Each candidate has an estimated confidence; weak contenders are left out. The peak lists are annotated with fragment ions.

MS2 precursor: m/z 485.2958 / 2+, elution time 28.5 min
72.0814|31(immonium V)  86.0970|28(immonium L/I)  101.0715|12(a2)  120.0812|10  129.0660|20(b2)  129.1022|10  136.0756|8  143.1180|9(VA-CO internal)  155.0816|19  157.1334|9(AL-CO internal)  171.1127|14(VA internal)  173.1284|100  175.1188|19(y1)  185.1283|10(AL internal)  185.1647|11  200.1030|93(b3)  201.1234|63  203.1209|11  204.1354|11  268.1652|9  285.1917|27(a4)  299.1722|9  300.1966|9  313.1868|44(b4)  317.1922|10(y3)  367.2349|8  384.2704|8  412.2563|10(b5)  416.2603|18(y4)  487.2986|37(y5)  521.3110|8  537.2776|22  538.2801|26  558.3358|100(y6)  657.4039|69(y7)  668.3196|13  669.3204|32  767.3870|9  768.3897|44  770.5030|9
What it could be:
1. GAALVAAVAAR (prob. 0.99)
Modifications: none; Formula: C42H76N14O12; Calculated monoisotopic mass: 968.5767 Da; Error: +0.3 ppm; Backbone bonds with an ion: 8 of 10; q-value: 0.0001; Measured neutral mass: 968.577 Da

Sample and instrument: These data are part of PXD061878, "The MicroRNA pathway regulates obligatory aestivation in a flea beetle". The sample comes from Psylliodes chrysocephalus. The proteins underwent trypsin digestion. The mass spectrometer used was Q Exactive, with HCD as the fragmentation method.